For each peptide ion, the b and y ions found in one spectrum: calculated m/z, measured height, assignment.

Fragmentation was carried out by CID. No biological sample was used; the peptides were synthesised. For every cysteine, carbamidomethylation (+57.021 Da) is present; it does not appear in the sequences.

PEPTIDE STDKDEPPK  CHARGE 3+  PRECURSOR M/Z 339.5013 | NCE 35
122.586:0.1 <y2++>
147.113:4.7 <y1+>
171.113:5.0 <y3++>
189.087:17.8 <b2+>
216.608:0.5 <b4++>
235.634:0.7 <y4++>
244.166:10.6 <y2+>
274.122:2.5 <b5++>
293.148:1.7 <y5++>
304.114:1.7 <b3+>
341.218:1.0 <y3+>
357.195:7.0 <y6++>
387.169:2.5 <b7++>
414.709:100.0 <y7++>
432.209:1.2 <b4+>
435.696:8.2 <b8++>
465.232:21.1 <y8++>
470.261:29.3 <y4+>
547.236:0.8 <b5+>
585.288:1.8 <y5+>
676.278:1.6 <b6+>
713.383:0.2 <y6+>
773.331:0.1 <b7+>

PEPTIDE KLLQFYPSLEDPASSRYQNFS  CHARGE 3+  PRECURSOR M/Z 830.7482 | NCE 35
253.118:3.1 <y2+>
355.270:4.9 <b3+>
367.161:7.4 <y3+>
397.234:1.2 <b6++>
483.329:3.7 <b4+>
489.276:1.3 <b8++>
494.728:0.4 <y8++>
495.220:10.9 <y4+>
545.818:1.9 <b9++>
578.773:13.7 <y10++>
610.340:4.2 <b10++>
630.397:4.5 <b5+>
636.286:11.2 <y11++>
658.283:19.1 <y5+>
667.853:18.9 <b11++>
700.807:5.7 <y12++>
716.380:9.4 <b12++>
751.898:15.5 <b13++>
757.350:9.7 <y13++>
793.461:30.1 <b6+>
814.384:26.5 <y6+>
849.392:19.2 <y15++>
890.513:4.0 <b7+>
901.416:10.0 <y7+>
916.981:59.5 <b16++>
930.924:7.9 <y16++>
977.545:2.0 <b8+>
988.448:6.8 <y8+>
998.512:34.6 <b17++>
1059.485:3.6 <y9+>
1062.542:83.0 <b18++>
1068.487:1.6 <y18++>
1090.630:7.6 <b9+>
1119.563:100.0 <b19++>
1156.538:10.0 <y10+>
1181.571:3.0 <y20++>
1193.097:3.0 <b20++>
1219.672:9.7 <b10+>
1271.565:5.4 <y11+>
1334.699:21.5 <b11+>
1400.608:1.8 <y12+>

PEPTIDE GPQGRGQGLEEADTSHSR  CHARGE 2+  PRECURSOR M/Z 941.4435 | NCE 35
283.140:0.6 <b3+>
399.210:3.1 <y3+>
426.228:2.2 <b9++>
486.242:4.8 <y4+>
496.263:4.1 <b5+>
553.284:2.4 <b6+>
587.290:100.0 <y5+>
601.276:1.4 <y11++>
665.305:1.9 <y12++>
681.343:3.9 <b7+>
693.816:1.7 <y13++>
702.317:7.3 <y6+>
738.364:2.3 <b8+>
771.866:0.5 <y14++>
773.354:22.4 <y7+>
800.377:13.5 <y15++>
851.448:5.2 <b9+>
902.396:19.8 <y8+>
912.933:9.7 <y17++>
980.491:11.5 <b10+>
1031.439:4.3 <y9+>
1109.533:14.9 <b11+>
1144.523:1.4 <y10+>
1180.571:4.4 <b12+>
1201.544:3.6 <y11+>
1295.597:61.8 <b13+>
1329.603:0.5 <y12+>
1386.624:2.9 <y13+>
1396.645:2.0 <b14+>
1483.677:2.1 <b15+>
1707.768:1.2 <b17+>
1727.806:0.9 <y16+>

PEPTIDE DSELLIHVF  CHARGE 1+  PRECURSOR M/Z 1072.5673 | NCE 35
332.109:0.5 <b3+>
402.214:11.7 <y3+>
445.193:2.1 <b4+>
515.298:3.6 <y4+>
558.277:8.1 <b5+>
628.382:2.0 <y5+>
671.361:8.3 <b6+>
741.466:2.9 <y6+>
808.420:45.6 <b7+>
870.508:0.6 <y7+>
907.488:100.0 <b8+>
957.540:5.0 <y8+>

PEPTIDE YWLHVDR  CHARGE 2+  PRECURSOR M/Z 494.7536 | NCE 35
175.119:6.8 <y1+>
263.640:4.8 <y4++>
290.146:5.1 <y2+>
300.650:0.4 <b4++>
320.182:14.4 <y5++>
350.150:55.8 <b2+>
350.184:55.8 <b5++>
389.214:15.6 <y3+>
407.698:0.1 <b6++>
413.222:15.5 <y6++>
463.234:7.1 <b3+>
526.273:57.4 <y4+>
600.293:6.3 <b4+>
639.357:100.0 <y5+>
699.361:5.3 <b5+>
814.388:9.6 <b6+>
825.437:3.6 <y6+>

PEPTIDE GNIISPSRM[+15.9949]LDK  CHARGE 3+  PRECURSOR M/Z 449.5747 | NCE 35
147.113:0.2 <y1+>
172.072:9.3 <b2+>
188.116:0.1 <y3++>
262.140:0.2 <y2+>
285.156:10.0 <b3+>
339.684:0.1 <y5++>
375.224:0.1 <y3+>
383.200:0.3 <y6++>
398.240:2.5 <b4+>
413.233:0.3 <b8++>
431.726:3.3 <y7++>
475.242:60.0 <y8++>
485.272:0.4 <b5+>
531.784:100.0 <y9++>
582.325:0.3 <b6+>
588.326:37.5 <y10++>
600.806:0.5 <b11++>
645.348:0.1 <y11++>
669.357:0.1 <b7+>
678.360:0.1 <y5+>
862.445:0.1 <y7+>
972.493:0.1 <b9+>

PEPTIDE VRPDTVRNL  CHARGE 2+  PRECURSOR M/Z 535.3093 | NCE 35
234.632:0.1 <b4++>
246.145:2.0 <y2+>
251.161:0.2 <y4++>
256.177:33.3 <b2+>
285.156:0.5 <b5++>
353.230:1.0 <b3+>
359.198:0.1 <y6++>
402.246:2.2 <y3+>
407.725:15.0 <y7++>
412.741:27.4 <b7++>
468.257:88.0 <b4+>
469.762:51.6 <b8++>
485.775:5.6 <y8++>
501.314:5.0 <y4+>
569.304:7.5 <b5+>
602.362:89.9 <y5+>
668.373:12.2 <b6+>
717.389:4.6 <y6+>
814.442:100.0 <y7+>
824.474:0.6 <b7+>
938.517:0.6 <b8+>

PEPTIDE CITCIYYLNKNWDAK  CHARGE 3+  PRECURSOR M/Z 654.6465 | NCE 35
218.150:4.4 <y2+>
260.132:0.1 <y4++>
274.122:3.7 <b2+>
317.153:0.2 <y5++>
333.177:0.4 <y3+>
375.170:1.9 <b3+>
381.201:0.2 <y6++>
438.222:0.8 <y7++>
494.764:1.4 <y8++>
519.256:0.9 <y4+>
535.200:0.4 <b4+>
576.296:3.2 <y9++>
633.299:3.7 <y5+>
648.284:0.4 <b5+>
657.828:1.0 <y10++>
665.320:0.4 <b10++>
714.370:5.3 <y11++>
722.342:0.7 <b11++>
761.394:1.0 <y6+>
794.385:13.9 <y12++>
811.348:1.3 <b6+>
815.381:0.6 <b12++>
844.909:100.0 <y13++>
872.895:6.4 <b13++>
875.437:2.3 <y7+>
901.451:2.8 <y14++>
908.413:0.7 <b14++>
974.411:0.8 <b7+>
988.521:1.3 <y8+>
1087.495:0.4 <b8+>
1151.584:0.7 <y9+>
1201.538:0.2 <b9+>
1314.648:0.5 <y10+>
1329.633:0.1 <b10+>
1427.732:0.1 <y11+>
1443.676:0.1 <b11+>

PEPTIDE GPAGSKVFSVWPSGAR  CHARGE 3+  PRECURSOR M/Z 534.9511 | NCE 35
155.081:0.3 <b2+>
175.119:0.5 <y1+>
226.119:1.1 <b3+>
244.135:18.5 <y5++>
246.156:0.2 <y2+>
249.637:0.1 <b6++>
283.140:0.4 <b4+>
299.171:0.2 <b7++>
303.178:2.6 <y3+>
337.174:24.5 <y6++>
370.172:1.7 <b5+>
372.706:1.2 <b8++>
386.709:1.1 <y7++>
390.210:8.4 <y4+>
416.222:1.7 <b9++>
430.225:1.1 <y8++>
465.756:10.5 <b10++>
487.262:100.0 <y5+>
498.267:3.5 <b6+>
503.759:1.5 <y9++>
553.293:0.4 <y10++>
558.795:33.4 <b11++>
597.336:2.9 <b7+>
607.322:4.3 <b12++>
617.341:1.4 <y11++>
650.838:1.6 <b13++>
660.857:1.6 <y12++>
673.342:24.8 <y6+>
679.349:0.9 <b14++>
689.367:6.0 <y13++>
714.867:0.4 <b15++>
724.886:11.8 <y14++>
744.404:4.4 <b8+>
772.410:1.2 <y7+>
773.412:0.5 <y15++>
831.436:3.2 <b9+>
859.442:1.1 <y8+>
930.504:21.5 <b10+>
1006.510:0.1 <y9+>
1105.579:0.1 <y10+>
1116.584:7.7 <b11+>
1233.674:0.1 <y11+>

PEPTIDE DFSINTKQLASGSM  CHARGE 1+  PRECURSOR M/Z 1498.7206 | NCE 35
452.181:1.0 <y5+>
463.219:2.5 <b4+>
565.265:2.6 <y6+>
577.262:5.4 <b5+>
678.309:19.9 <b6+>
693.324:6.4 <y7+>
806.404:13.2 <b7+>
821.419:33.8 <y8+>
922.466:29.0 <y9+>
934.463:89.5 <b8+>
1036.509:49.0 <y10+>
1047.547:85.8 <b9+>
1118.584:85.6 <b10+>
1149.593:16.2 <y11+>
1205.616:42.1 <b11+>
1236.625:31.8 <y12+>
1262.638:28.1 <b12+>
1349.670:58.8 <b13+>
1383.694:100.0 <y13+>

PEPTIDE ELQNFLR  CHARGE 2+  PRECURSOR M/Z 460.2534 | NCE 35
175.119:56.9 <y1+>
243.134:97.9 <b2+>
275.161:3.7 <y4++>
288.203:100.0 <y2+>
339.190:35.2 <y5++>
371.193:36.0 <b3+>
435.271:66.6 <y3+>
485.235:5.1 <b4+>
549.314:87.6 <y4+>
632.304:16.4 <b5+>
677.373:73.1 <y5+>
745.388:8.3 <b6+>
790.457:4.4 <y6+>

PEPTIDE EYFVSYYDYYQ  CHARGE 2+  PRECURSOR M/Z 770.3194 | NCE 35
293.113:6.5 <b2+>
310.140:25.4 <y2+>
440.182:14.2 <b3+>
473.203:10.3 <y3+>
539.250:21.0 <b4+>
588.230:57.8 <y4+>
626.282:22.2 <b5+>
751.293:100.0 <y5+>
789.345:40.4 <b6+>
914.357:29.2 <y6+>
952.409:64.8 <b7+>
1001.389:65.8 <y7+>
1067.436:11.9 <b8+>
1100.457:16.4 <y8+>
1230.499:29.2 <b9+>
1247.526:1.3 <y9+>
1393.562:35.7 <b10+>

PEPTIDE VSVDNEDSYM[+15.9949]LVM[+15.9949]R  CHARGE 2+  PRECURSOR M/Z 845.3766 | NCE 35
286.176:0.2 <b3+>
322.154:32.6 <y2+>
401.203:9.4 <b4+>
421.223:31.4 <y3+>
466.222:0.2 <y7++>
515.246:5.5 <b5+>
534.307:47.1 <y4+>
588.257:0.1 <y9++>
644.289:9.6 <b6+>
645.279:5.1 <y10++>
681.342:55.8 <y5+>
702.792:8.6 <y11++>
752.326:30.3 <y12++>
759.316:22.0 <b7+>
795.842:20.3 <y13++>
931.438:60.8 <y7+>
1009.411:8.4 <b9+>
1046.464:100.0 <y8+>
1156.446:10.6 <b10+>
1175.507:37.7 <y9+>
1269.530:14.8 <b11+>
1289.550:32.2 <y10+>
1368.599:19.7 <b12+>
1404.577:27.4 <y11+>
1503.645:2.0 <y12+>
1515.634:13.6 <b13+>
1590.677:0.5 <y13+>

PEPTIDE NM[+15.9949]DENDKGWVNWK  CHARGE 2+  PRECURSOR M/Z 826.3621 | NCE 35
262.086:7.0 <b2+>
333.192:26.7 <y2+>
377.113:17.0 <b3+>
395.206:3.6 <y6++>
432.164:2.5 <b7++>
447.235:70.5 <y3+>
459.253:8.0 <y7++>
506.155:10.6 <b4+>
546.303:62.1 <y4+>
553.714:3.4 <b9++>
573.788:4.8 <y9++>
603.248:8.4 <b10++>
620.198:8.2 <b5+>
638.309:19.6 <y10++>
660.270:7.3 <b11++>
695.823:58.2 <y11++>
732.383:30.8 <y5+>
735.225:54.8 <b6+>
753.309:24.2 <b12++>
769.341:26.2 <y12++>
789.404:99.7 <y6+>
863.320:13.0 <b7+>
917.499:100.0 <y7+>
920.341:13.6 <b8+>
1032.526:19.0 <y8+>
1106.421:36.4 <b9+>
1146.569:29.4 <y9+>
1205.489:70.2 <b10+>
1275.612:34.7 <y10+>
1319.532:47.4 <b11+>
1390.639:26.4 <y11+>
1505.611:9.5 <b12+>